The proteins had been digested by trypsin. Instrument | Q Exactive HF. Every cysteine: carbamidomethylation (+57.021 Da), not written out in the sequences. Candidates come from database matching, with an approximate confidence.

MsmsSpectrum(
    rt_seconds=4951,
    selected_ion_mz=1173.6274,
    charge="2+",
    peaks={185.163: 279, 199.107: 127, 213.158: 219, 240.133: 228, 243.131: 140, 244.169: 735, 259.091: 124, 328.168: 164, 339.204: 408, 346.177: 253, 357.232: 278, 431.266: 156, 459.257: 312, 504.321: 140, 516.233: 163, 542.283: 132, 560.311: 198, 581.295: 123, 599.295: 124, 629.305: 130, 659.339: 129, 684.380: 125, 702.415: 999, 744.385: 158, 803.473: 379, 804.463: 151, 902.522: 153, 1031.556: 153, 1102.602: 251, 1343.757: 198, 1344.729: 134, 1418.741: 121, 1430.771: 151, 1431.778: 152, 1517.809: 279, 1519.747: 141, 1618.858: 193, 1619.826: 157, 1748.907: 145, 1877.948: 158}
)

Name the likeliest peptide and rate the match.
LVGSIEETSSGIAAEVTPTFLPK [99%]

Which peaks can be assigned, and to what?
702.415 -> y6; 244.169 -> y2; 339.204 -> b4-18; 803.473 -> y7; 459.257 -> internal PTFL; 1517.809 -> y15; 185.163 -> a2; 346.177 -> internal PTF; 1102.602 -> y10; 213.158 -> b2; 1343.757 -> y13; 1618.858 -> y16; 902.522 -> y8; 1031.556 -> y9; 1431.778 -> y14 isotope; 1430.771 -> y14; 504.321 -> y4; 243.131 -> internal IE; 199.107 -> internal TP; 259.091 -> internal EE

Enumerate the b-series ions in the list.
b2.